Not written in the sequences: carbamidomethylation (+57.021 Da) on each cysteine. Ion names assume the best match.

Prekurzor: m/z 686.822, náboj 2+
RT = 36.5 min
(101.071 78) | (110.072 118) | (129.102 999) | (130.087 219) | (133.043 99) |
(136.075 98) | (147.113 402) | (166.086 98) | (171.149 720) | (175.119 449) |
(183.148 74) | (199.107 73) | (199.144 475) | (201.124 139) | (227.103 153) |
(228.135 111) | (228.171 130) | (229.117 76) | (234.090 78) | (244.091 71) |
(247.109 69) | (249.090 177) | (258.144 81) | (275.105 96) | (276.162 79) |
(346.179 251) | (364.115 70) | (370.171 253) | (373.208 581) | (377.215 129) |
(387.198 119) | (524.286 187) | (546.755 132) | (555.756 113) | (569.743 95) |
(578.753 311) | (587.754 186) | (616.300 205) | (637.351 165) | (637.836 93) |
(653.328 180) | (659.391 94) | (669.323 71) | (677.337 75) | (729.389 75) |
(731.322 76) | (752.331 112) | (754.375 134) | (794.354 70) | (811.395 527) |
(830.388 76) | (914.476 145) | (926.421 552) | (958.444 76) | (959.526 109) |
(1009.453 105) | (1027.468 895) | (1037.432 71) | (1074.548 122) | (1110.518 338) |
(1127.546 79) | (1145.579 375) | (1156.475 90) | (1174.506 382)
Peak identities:
175.119  y1 +R
377.215  y3 +TT
524.286  y4 +F
653.328  y5 +E
754.375  y6 +T
811.395  y7 +G
926.421  y8 +D
1027.468  y9 +T
1174.506  y10 +M(ox)
587.754  y10++
199.144  b2 +VV
346.179  b3 +M(ox)
1009.453  y9-H2O
555.756  y10-CH4SO++
578.753  y10-H2O++
171.149  a2
247.109  VM(ox) internal
249.090  M(ox)T internal
364.115  M(ox)TD internal
Peptide call: VVM(ox)TDGTEFTTR - 99%
Calculated monoisotopic mass: 1371.6340 Da; Share of listed intensity explained: 46%; Bond coverage: 9 of 11; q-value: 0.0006; From protein: Large ribosomal subunit protein bL31 (rpmE, A0A3G8M482); Location: 14-25; Residues the ladder does not order: none

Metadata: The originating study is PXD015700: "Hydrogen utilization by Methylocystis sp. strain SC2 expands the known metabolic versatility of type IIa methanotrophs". The sample comes from Methylocystis hydrogenophila. Sample details: strain: SC2; material: cells. The sample was digested using trypsin. Acquisition instrument: Q Exactive.